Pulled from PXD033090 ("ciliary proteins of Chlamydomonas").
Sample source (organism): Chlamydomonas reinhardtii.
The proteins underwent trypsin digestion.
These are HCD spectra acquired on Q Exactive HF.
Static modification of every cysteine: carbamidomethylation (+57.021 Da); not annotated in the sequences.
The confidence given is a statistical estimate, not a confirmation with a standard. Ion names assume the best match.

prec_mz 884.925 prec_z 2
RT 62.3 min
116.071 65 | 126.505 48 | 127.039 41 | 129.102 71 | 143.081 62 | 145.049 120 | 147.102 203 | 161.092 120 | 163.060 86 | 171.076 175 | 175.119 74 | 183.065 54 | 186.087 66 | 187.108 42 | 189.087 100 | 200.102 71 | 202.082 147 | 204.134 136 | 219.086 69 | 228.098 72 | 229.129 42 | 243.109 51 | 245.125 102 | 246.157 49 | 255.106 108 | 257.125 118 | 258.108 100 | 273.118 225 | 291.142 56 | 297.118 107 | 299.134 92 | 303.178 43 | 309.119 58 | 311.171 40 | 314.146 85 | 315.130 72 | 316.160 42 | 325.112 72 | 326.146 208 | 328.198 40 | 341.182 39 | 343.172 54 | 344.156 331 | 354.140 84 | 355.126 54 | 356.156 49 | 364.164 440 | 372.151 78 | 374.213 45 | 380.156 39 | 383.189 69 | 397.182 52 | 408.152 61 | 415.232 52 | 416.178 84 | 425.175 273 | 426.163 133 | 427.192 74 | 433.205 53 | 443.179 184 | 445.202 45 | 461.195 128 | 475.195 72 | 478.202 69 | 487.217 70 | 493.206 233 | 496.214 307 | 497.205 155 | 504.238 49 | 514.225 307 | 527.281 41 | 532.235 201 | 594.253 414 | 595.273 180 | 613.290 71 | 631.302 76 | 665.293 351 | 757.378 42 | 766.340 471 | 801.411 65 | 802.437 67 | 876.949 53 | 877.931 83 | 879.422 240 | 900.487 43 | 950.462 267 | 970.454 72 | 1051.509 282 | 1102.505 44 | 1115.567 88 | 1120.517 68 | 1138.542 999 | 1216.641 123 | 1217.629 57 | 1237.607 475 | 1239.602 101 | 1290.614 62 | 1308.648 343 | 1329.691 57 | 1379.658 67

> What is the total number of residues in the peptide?
A total of 19 residues.

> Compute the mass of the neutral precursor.
1767.835 Da, obtained as 2 × (m/z − 1.00728).

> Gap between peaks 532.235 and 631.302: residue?
The peaks are 99.067 apart, matching valine (V) with residue mass 99.068.

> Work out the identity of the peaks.
129.10 = y1-H2O, 143.08 = int. AA, 161.09 = a2, 171.08 = b2-H2O, 186.09 = int. GGA, 187.11 = y2-NH3, 189.09 = b2, 200.10 = int. GAA, 202.08 = int. SGG, 204.13 = y2, 257.13 = int. GGAA, 258.11 = b3-H2O, 273.12 = int. SGGA, 315.13 = b4-H2O, 364.16 = y3, 372.15 = b5-H2O, 433.21 = a6, 461.20 = b6, 475.20 = y4-H2O, 493.21 = y4, 504.24 = a7, 514.23 = b7-H2O, 532.24 = b7, 594.25 = y5, 613.29 = b8-H2O, 631.30 = b8, 665.29 = y6, 766.34 = y7, 879.42 = y8, 950.46 = y9, 1051.51 = y10, 1120.52 = y11-H2O, 1138.54 = y11, 1237.61 = y12, 1308.65 = y13

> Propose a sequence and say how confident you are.
STSGGAAVSTALTATECGK, 99%

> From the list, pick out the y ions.
y2, y3, y4, y5, y6, y7, y8, y9, y10, y11, y12 and y13.

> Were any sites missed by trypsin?
No missed sites.